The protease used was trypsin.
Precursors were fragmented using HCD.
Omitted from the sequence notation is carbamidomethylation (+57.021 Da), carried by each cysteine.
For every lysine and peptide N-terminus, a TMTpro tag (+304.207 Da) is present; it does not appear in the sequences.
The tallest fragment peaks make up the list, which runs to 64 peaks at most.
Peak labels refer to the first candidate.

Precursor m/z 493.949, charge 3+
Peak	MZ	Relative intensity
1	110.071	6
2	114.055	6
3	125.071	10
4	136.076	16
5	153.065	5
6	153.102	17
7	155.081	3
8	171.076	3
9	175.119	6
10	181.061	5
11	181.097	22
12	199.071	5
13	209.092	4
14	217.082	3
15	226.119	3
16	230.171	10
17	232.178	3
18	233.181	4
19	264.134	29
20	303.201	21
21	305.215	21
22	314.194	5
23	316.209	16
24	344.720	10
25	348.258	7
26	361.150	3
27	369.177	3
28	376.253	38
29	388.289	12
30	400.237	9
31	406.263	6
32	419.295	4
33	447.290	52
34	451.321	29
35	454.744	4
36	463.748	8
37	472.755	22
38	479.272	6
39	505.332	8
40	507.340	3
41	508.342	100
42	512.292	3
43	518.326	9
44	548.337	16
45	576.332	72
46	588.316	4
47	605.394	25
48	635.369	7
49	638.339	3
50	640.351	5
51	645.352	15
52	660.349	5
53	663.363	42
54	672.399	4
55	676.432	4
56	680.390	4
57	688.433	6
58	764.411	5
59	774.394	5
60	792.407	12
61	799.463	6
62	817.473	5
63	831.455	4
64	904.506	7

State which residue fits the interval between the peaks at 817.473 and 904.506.
With a residue mass of 87.032, serine (S) matches the gap of 87.033.

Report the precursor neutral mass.
The m/z less the proton mass (1.00728), all multiplied by 3, is 1478.825 Da.

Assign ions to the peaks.
  451.32 y1
  508.34 y2
  605.39 y3
  303.20 y3^2
  688.43 y4
  344.72 y4^2
  817.47 y5
  904.51 y6
  376.25 b1
  447.29 b2
  576.33 b3
  663.36 b4
  792.41 b5
  799.46 y5-H2O
  400.24 y5-H2O^2
  645.35 b4-H2O
  774.39 b5-H2O
  348.26 a1
  419.30 a2
  548.34 a3
  635.37 a4
  764.41 a5
  153.10 T(-18.01)P-CO internal
  155.08 PG internal
  181.10 T(-18.01)P internal
  199.07 ES-H2O internal
  217.08 ES internal
  305.22 tag ion

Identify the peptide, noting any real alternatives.
AAESET(-18.01)PGK (confidence 0.90)

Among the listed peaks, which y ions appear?
y1, y2, y3, y4, y5 and y6.

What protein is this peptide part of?
Ribosomal L1 domain-containing protein 1 (RSL1D1, O76021), residues 418 to 426.

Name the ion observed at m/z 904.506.
The ion y6 gives the peak at m/z 904.506; it corresponds to the last 6 residues (SETPGK), charge 1+.